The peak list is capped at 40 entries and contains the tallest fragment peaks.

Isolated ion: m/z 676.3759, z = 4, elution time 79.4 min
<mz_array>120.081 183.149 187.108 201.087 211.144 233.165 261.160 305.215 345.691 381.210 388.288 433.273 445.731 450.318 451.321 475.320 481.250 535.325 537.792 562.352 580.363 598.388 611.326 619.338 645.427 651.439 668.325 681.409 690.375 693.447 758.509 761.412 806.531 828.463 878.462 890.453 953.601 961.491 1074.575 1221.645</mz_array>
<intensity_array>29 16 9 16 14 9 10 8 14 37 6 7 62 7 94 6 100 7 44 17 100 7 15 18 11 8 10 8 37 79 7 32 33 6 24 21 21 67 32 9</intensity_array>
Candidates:
* (+304.21)-M(+15.99)ESPIPILPLPTPDAETEK(+304.21) | 0.90
Mods: a TMTpro tag on the N-terminus, oxidation on M1 and a TMTpro tag on K19
Chemical formula: C109[13C]14H202N22[15N]4O38S
Calculated mass: 2701.4745 Da
Precursor error: -0.0 ppm
Cleavages seen: 5 of 18
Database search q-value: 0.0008
Order not shown by the fragments: M1-S3, P4-I5, P6-E16
Marked peaks:
mz,ion
305.215,cleaved tag
451.321,y1
562.352,y2-H2O
580.363,y2
668.325,b3
681.409,y3
878.462,b5

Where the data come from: The sample derives from Mus musculus. Enzyme used for proteolysis: trypsin. Fragmentation method: HCD.